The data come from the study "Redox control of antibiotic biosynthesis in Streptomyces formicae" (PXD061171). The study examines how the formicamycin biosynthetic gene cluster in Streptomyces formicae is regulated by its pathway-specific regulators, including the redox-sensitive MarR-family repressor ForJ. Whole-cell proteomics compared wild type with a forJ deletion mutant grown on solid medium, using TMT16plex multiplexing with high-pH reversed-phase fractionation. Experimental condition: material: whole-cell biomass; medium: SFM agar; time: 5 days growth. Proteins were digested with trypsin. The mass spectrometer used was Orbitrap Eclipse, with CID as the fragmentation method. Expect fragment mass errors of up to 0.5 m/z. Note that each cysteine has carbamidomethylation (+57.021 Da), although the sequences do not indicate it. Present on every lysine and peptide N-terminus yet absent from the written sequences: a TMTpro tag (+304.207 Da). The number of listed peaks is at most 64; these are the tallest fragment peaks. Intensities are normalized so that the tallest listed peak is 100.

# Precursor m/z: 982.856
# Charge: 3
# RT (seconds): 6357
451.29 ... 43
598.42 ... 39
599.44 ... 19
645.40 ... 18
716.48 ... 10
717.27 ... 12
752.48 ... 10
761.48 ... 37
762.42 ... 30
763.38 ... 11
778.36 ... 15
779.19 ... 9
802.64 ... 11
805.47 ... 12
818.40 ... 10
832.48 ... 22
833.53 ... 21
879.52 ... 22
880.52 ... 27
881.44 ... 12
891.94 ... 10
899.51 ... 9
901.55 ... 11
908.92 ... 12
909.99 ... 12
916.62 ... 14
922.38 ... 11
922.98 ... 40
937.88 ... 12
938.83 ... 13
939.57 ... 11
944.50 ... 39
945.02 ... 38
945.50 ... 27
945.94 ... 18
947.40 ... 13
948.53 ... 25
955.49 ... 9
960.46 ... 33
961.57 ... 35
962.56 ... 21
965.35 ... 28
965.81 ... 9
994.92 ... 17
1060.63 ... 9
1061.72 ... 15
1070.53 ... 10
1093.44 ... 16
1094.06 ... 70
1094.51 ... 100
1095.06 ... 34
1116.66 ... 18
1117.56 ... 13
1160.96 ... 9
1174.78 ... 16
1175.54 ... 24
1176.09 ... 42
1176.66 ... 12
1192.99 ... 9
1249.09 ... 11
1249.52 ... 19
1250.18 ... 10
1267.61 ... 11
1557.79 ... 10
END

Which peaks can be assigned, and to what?
451.29: y1
598.42: y2
761.48: y3
832.48: y4
960.46: y5
1116.66: y7
891.94: y12^2
645.40: b3
716.48: b4
879.52: b5
778.36: b11^2
944.50: b14^2
1094.06: b17^2
1175.54: b18^2
961.57: b6-17
599.44: y2 M+1
962.56: b6-17 M+1
1117.56: y7 M+1

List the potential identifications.
QLVAYVGEDEFFQGVQAYFK [99%]

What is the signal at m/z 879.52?
m/z 879.52, ion b5, the first 5 residues (QLVAY), charge 1+.